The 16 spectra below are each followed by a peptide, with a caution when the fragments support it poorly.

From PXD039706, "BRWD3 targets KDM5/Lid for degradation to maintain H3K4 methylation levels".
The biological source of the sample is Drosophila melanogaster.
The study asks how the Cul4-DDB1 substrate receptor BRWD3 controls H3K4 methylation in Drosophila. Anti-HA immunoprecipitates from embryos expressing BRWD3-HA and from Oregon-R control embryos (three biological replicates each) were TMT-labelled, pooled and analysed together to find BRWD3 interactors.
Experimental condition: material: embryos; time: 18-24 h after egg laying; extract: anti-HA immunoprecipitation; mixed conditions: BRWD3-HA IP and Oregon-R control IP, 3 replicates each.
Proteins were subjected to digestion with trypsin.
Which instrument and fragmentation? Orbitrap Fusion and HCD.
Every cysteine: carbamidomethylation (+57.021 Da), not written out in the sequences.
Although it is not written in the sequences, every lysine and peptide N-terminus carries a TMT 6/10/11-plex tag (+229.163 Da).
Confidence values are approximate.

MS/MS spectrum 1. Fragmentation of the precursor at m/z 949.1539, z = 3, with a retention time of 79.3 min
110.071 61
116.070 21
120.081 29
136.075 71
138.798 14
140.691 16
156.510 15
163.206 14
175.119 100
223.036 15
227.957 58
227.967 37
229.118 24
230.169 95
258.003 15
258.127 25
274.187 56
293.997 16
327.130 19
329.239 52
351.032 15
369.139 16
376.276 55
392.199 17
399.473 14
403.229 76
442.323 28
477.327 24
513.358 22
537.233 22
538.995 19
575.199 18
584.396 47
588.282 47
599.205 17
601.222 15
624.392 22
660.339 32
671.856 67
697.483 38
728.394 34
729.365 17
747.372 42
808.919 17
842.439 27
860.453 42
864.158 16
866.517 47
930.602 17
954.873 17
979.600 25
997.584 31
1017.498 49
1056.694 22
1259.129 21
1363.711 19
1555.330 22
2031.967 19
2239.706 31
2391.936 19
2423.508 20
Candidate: DSVESLPNDEDGLEHIEIFTK
ID confidence: strong, 90%
Precursor neutral mass: 2844.440 Da
Peak assignments:
110.071 61 H immonium
116.070 21 unassigned
120.081 29 F immonium
136.075 71 unassigned
138.798 14 unassigned
140.691 16 unassigned
156.510 15 unassigned
163.206 14 unassigned
175.119 100 unassigned
223.036 15 unassigned
227.957 58 unassigned
227.967 37 unassigned
229.118 24 unassigned
230.169 95 tag ion
258.003 15 unassigned
258.127 25 unassigned
274.187 56 unassigned
293.997 16 unassigned
327.130 19 internal-PND
329.239 52 unassigned
351.032 15 unassigned
369.139 16 unassigned
376.276 55 y1+
392.199 17 unassigned
399.473 14 unassigned
403.229 76 unassigned
442.323 28 unassigned
477.327 24 y2+
513.358 22 unassigned
537.233 22 unassigned
538.995 19 unassigned
575.199 18 unassigned
584.396 47 unassigned
588.282 47 unassigned
599.205 17 unassigned
601.222 15 unassigned
624.392 22 y3+
660.339 32 b4+
671.856 67 unassigned
697.483 38 unassigned
728.394 34 unassigned
729.365 17 b5-H2O+
747.372 42 b5+
808.919 17 unassigned
842.439 27 b6-H2O+
860.453 42 b6+
864.158 16 unassigned
866.517 47 y5+
930.602 17 unassigned
954.873 17 unassigned
979.600 25 y6+
997.584 31 unassigned
1017.498 49 unassigned
1056.694 22 unassigned
1259.129 21 unassigned
1363.711 19 unassigned
1555.330 22 unassigned
2031.967 19 unassigned
2239.706 31 unassigned
2391.936 19 unassigned
2423.508 20 unassigned

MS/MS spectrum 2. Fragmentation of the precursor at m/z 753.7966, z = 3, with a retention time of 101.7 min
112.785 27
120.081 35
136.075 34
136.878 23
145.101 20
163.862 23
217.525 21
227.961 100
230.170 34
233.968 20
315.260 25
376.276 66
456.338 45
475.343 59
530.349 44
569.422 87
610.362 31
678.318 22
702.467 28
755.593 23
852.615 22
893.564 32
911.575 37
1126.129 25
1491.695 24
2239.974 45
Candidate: LLLPSGTIEGLYANLVK
ID confidence: strong, 90%
Precursor neutral mass: 2258.368 Da
Peak assignments:
112.785 27 unassigned
120.081 35 unassigned
136.075 34 Y immonium
136.878 23 unassigned
145.101 20 unassigned
163.862 23 unassigned
217.525 21 unassigned
227.961 100 unassigned
230.170 34 tag ion
233.968 20 unassigned
315.260 25 a1+
376.276 66 y1+
456.338 45 b2+
475.343 59 y2+
530.349 44 unassigned
569.422 87 b3+
610.362 31 unassigned
678.318 22 unassigned
702.467 28 y4+
755.593 23 unassigned
852.615 22 unassigned
893.564 32 b7-H2O+
911.575 37 b7+
1126.129 25 unassigned
1491.695 24 unassigned
2239.974 45 unassigned

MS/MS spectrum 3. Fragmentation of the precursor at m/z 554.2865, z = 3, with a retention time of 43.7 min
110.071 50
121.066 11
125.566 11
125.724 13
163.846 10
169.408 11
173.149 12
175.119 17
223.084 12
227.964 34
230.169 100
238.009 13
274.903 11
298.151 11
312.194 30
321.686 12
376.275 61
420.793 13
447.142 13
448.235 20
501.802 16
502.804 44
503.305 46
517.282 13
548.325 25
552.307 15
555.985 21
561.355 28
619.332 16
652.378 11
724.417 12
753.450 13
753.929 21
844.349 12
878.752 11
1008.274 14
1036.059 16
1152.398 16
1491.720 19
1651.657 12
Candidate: not identified
Precursor neutral mass: 1659.838 Da

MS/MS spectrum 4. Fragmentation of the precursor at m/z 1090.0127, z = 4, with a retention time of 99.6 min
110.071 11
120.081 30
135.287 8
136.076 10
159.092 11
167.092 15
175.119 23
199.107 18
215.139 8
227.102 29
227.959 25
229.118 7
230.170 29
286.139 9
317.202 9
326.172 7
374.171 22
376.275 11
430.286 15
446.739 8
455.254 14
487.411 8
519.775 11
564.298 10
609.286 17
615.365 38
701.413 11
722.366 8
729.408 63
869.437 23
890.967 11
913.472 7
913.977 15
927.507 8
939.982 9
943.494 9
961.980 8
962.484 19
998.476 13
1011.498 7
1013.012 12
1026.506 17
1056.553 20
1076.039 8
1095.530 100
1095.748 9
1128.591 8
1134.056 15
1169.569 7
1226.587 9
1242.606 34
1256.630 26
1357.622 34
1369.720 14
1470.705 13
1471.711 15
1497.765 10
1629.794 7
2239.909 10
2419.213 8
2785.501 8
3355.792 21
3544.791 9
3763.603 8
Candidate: unknown
Precursor neutral mass: 4356.022 Da

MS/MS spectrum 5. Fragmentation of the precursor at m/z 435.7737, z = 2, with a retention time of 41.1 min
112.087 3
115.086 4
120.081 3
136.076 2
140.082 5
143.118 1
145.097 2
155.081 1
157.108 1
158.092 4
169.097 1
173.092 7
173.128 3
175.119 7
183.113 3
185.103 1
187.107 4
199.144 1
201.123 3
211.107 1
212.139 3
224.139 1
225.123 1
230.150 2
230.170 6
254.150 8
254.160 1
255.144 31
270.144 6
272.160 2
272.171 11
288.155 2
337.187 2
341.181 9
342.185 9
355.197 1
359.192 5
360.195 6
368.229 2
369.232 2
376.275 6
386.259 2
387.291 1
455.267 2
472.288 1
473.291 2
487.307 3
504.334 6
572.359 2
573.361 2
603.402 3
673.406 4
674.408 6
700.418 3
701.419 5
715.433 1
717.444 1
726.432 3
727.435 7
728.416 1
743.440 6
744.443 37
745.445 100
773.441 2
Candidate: no confident match
Precursor neutral mass: 869.533 Da

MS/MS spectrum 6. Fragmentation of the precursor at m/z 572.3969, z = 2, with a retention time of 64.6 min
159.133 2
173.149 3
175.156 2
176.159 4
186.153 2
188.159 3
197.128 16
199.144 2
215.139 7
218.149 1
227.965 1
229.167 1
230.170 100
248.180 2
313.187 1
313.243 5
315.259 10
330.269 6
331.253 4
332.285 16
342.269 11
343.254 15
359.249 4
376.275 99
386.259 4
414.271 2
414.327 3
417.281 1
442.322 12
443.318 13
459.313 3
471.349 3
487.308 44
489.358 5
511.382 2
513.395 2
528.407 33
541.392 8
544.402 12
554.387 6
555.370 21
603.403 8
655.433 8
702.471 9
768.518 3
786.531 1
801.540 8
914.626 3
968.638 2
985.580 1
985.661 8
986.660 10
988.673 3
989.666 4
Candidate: unassigned
Precursor neutral mass: 1142.779 Da

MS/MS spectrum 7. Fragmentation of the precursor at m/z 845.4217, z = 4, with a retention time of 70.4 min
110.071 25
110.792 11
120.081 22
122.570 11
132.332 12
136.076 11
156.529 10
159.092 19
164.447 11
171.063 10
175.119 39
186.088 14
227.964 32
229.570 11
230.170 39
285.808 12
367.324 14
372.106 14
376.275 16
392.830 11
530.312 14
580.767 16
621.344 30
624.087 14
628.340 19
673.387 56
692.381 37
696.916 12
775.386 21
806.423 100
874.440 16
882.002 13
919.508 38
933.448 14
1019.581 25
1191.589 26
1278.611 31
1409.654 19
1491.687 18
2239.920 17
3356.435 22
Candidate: not identified
Precursor neutral mass: 3377.658 Da

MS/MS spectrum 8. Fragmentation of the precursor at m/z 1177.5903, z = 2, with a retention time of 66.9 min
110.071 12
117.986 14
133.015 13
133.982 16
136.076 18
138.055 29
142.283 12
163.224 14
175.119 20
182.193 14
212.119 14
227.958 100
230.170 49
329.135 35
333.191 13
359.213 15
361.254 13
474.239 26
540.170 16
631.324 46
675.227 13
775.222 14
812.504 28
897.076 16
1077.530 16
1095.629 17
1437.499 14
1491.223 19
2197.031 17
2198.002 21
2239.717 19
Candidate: no peptide assigned
Precursor neutral mass: 2353.166 Da

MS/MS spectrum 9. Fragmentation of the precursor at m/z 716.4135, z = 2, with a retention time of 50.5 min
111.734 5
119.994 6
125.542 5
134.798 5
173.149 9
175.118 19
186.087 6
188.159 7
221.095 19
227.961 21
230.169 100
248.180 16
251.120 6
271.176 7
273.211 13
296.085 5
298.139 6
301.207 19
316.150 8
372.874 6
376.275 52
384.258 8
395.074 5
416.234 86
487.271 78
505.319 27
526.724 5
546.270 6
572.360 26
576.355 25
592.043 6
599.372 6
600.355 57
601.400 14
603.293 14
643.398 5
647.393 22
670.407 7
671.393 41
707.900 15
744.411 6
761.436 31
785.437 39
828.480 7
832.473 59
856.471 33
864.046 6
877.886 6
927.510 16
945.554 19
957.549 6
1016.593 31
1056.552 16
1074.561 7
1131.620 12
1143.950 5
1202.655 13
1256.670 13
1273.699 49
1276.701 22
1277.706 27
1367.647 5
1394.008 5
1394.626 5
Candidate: AADLNGDGIK
ID confidence: very weak, 30%
Close rivals: ADALNGDGIK - very weak, 10%
The peaks leave doubt about the order of one residue pair.
Precursor neutral mass: 1430.812 Da
Peak assignments, taking the likeliest candidate:
111.734 5 unassigned
119.994 6 unassigned
125.542 5 unassigned
134.798 5 unassigned
173.149 9 unassigned
175.118 19 unassigned
186.087 6 unassigned
188.159 7 unassigned
221.095 19 unassigned
227.961 21 unassigned
230.169 100 tag ion
248.180 16 unassigned
251.120 6 unassigned
271.176 7 unassigned
273.211 13 a1+
296.085 5 unassigned
298.139 6 unassigned
301.207 19 b1+
316.150 8 unassigned
372.874 6 unassigned
376.275 52 y1+
384.258 8 unassigned
395.074 5 unassigned
416.234 86 unassigned
487.271 78 b3+
505.319 27 unassigned
526.724 5 unassigned
546.270 6 unassigned
572.360 26 a4+
576.355 25 unassigned
592.043 6 unassigned
599.372 6 unassigned
600.355 57 b4+
601.400 14 unassigned
603.293 14 unassigned
643.398 5 y4-H2O+
647.393 22 unassigned
670.407 7 unassigned
671.393 41 unassigned
707.900 15 p-NH3++
744.411 6 unassigned
761.436 31 unassigned
785.437 39 unassigned
828.480 7 unassigned
832.473 59 y6+
856.471 33 unassigned
864.046 6 unassigned
877.886 6 unassigned
927.510 16 unassigned
945.554 19 y7+
957.549 6 unassigned
1016.593 31 unassigned
1056.552 16 b9+
1074.561 7 unassigned
1131.620 12 y9+
1143.950 5 unassigned
1202.655 13 unassigned
1256.670 13 unassigned
1273.699 49 unassigned
1276.701 22 unassigned
1277.706 27 unassigned
1367.647 5 unassigned
1394.008 5 unassigned
1394.626 5 unassigned

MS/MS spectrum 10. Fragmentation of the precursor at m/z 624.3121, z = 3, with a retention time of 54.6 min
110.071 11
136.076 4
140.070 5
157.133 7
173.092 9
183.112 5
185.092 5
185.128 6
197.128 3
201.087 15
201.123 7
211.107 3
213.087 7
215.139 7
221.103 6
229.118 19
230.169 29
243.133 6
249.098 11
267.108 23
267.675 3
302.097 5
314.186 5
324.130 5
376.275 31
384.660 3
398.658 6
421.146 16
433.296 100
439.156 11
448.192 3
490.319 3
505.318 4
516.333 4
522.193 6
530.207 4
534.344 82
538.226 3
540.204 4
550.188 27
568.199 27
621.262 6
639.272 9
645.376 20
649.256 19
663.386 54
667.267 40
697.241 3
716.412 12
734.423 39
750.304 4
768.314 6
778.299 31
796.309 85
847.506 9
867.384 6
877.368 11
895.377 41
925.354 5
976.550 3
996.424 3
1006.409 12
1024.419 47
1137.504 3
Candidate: unassigned
Precursor neutral mass: 1869.914 Da

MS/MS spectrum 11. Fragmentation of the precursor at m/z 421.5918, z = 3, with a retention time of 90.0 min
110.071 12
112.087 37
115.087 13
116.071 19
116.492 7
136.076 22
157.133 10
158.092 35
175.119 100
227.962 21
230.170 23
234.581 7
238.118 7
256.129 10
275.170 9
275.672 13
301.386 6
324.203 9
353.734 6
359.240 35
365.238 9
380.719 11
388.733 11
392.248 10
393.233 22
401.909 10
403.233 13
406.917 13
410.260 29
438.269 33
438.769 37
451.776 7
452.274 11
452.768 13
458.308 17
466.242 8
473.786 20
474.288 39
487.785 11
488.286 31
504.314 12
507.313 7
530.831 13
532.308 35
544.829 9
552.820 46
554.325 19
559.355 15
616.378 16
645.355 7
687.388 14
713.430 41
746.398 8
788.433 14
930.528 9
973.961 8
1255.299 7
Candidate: YRPGTVALR selected as M+1
ID confidence: strong, 90%
Precursor neutral mass: 1261.754 Da (M+1 peak)
Peak assignments:
110.071 12 unassigned
112.087 37 R-NH3 immonium
115.087 13 unassigned
116.071 19 unassigned
116.492 7 unassigned
136.076 22 Y immonium
157.133 10 unassigned
158.092 35 y1-NH3+
175.119 100 y1+
227.962 21 unassigned
230.170 23 tag ion
234.581 7 unassigned
238.118 7 internal-PGT-H2O
256.129 10 internal-PGT
275.170 9 b2++
275.672 13 b2++ iso1
301.386 6 unassigned
324.203 9 unassigned
353.734 6 unassigned
359.240 35 y3+
365.238 9 a1+
380.719 11 unassigned
388.733 11 unassigned
392.248 10 unassigned
393.233 22 b1+
401.909 10 unassigned
403.233 13 unassigned
406.917 13 unassigned
410.260 29 unassigned
438.269 33 unassigned
438.769 37 unassigned
451.776 7 unassigned
452.274 11 unassigned
452.768 13 unassigned
458.308 17 y4+
466.242 8 unassigned
473.786 20 unassigned
474.288 39 unassigned
487.785 11 b7++
488.286 31 b7++ iso1
504.314 12 unassigned
507.313 7 unassigned
530.831 13 unassigned
532.308 35 b2-NH3+
544.829 9 unassigned
552.820 46 unassigned
554.325 19 unassigned
559.355 15 y5+
616.378 16 y6+
645.355 7 unassigned
687.388 14 unassigned
713.430 41 y7+
746.398 8 unassigned
788.433 14 unassigned
930.528 9 unassigned
973.961 8 unassigned
1255.299 7 unassigned

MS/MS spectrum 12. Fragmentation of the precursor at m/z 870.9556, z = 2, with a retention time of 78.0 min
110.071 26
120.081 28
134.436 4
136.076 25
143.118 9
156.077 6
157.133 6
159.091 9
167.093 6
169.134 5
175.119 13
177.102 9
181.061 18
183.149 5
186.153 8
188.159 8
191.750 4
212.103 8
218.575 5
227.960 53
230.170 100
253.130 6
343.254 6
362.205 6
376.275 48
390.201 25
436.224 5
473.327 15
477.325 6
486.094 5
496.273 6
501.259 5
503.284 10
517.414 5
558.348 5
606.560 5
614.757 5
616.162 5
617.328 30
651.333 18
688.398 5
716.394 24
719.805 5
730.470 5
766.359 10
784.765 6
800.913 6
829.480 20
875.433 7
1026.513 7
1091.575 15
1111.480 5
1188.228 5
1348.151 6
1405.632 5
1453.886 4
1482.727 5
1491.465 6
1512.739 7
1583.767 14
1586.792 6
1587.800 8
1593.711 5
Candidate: none found
Precursor neutral mass: 1739.897 Da

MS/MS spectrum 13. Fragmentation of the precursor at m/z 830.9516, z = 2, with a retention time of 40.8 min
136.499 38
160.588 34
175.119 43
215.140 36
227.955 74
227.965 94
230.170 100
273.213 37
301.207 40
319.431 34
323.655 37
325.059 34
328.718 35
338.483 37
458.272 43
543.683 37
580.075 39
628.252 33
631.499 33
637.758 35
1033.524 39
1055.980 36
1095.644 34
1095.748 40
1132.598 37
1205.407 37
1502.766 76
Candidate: AQQQQGYVAPSVR
ID confidence: strong, 85%
Precursor neutral mass: 1659.889 Da
Peak assignments:
136.499 38 unassigned
160.588 34 unassigned
175.119 43 y1+
215.140 36 unassigned
227.955 74 unassigned
227.965 94 unassigned
230.170 100 tag ion
273.213 37 a1+
301.207 40 b1+
319.431 34 unassigned
323.655 37 unassigned
325.059 34 unassigned
328.718 35 unassigned
338.483 37 unassigned
458.272 43 y4+
543.683 37 unassigned
580.075 39 unassigned
628.252 33 unassigned
631.499 33 unassigned
637.758 35 unassigned
1033.524 39 b7+
1055.980 36 unassigned
1095.644 34 unassigned
1095.748 40 unassigned
1132.598 37 b8+
1205.407 37 unassigned
1502.766 76 unassigned

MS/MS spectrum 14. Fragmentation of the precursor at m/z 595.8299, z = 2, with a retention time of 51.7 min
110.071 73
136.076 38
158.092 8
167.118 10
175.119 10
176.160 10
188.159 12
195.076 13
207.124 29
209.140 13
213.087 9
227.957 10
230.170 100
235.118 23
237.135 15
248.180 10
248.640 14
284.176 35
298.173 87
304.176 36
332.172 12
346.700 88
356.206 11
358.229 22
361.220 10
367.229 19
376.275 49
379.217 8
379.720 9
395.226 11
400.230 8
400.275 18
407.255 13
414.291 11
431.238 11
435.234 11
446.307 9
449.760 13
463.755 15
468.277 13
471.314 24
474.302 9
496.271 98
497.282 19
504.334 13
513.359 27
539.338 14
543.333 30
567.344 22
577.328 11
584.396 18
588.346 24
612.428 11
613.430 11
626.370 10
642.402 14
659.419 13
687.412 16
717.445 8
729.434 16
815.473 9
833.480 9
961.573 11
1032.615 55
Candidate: no peptide assigned
Precursor neutral mass: 1189.645 Da

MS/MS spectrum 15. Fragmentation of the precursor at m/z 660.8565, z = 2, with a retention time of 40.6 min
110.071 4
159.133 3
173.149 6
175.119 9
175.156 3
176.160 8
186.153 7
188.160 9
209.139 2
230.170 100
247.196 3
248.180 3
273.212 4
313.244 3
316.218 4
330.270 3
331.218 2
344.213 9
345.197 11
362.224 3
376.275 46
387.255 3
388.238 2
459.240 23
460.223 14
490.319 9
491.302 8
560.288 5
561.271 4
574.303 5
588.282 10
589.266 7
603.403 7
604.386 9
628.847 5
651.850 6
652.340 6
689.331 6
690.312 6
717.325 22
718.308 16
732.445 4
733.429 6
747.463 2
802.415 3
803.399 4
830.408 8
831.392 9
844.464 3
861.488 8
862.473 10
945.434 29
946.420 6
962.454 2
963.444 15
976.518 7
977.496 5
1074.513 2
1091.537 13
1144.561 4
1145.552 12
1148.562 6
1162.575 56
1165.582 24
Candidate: DNSGNIDK
ID confidence: very weak, 35%
Precursor neutral mass: 1319.698 Da
Peak assignments:
110.071 4 unassigned
159.133 3 unassigned
173.149 6 unassigned
175.119 9 unassigned
175.156 3 unassigned
176.160 8 unassigned
186.153 7 unassigned
188.160 9 unassigned
209.139 2 unassigned
230.170 100 tag ion
247.196 3 unassigned
248.180 3 unassigned
273.212 4 unassigned
313.244 3 unassigned
316.218 4 unassigned
330.270 3 unassigned
331.218 2 unassigned
344.213 9 unassigned
345.197 11 b1+
362.224 3 unassigned
376.275 46 y1+
387.255 3 unassigned
388.238 2 unassigned
459.240 23 b2+
460.223 14 unassigned
490.319 9 unassigned
491.302 8 y2+
560.288 5 unassigned
561.271 4 unassigned
574.303 5 unassigned
588.282 10 unassigned
589.266 7 unassigned
603.403 7 unassigned
604.386 9 y3+
628.847 5 unassigned
651.850 6 p-H2O++
652.340 6 p-NH3++
689.331 6 unassigned
690.312 6 unassigned
717.325 22 b5+
718.308 16 unassigned
732.445 4 unassigned
733.429 6 unassigned
747.463 2 unassigned
802.415 3 unassigned
803.399 4 unassigned
830.408 8 b6+
831.392 9 unassigned
844.464 3 y6-H2O+
861.488 8 unassigned
862.473 10 y6+
945.434 29 b7+
946.420 6 unassigned
962.454 2 unassigned
963.444 15 unassigned
976.518 7 y7+
977.496 5 unassigned
1074.513 2 unassigned
1091.537 13 unassigned
1144.561 4 unassigned
1145.552 12 unassigned
1148.562 6 unassigned
1162.575 56 unassigned
1165.582 24 unassigned

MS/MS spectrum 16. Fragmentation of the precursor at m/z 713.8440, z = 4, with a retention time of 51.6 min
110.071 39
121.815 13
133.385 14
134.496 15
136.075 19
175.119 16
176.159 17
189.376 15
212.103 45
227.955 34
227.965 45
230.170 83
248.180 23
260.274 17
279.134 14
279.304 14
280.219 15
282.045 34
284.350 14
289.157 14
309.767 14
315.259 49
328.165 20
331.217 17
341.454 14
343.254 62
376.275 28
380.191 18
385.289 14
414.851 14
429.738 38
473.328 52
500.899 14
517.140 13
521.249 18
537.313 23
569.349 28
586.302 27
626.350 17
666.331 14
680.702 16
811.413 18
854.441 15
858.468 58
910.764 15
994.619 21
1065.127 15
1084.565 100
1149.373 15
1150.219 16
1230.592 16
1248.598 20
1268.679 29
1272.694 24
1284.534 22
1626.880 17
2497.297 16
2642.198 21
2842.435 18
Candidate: no reliable match
Precursor neutral mass: 2851.347 Da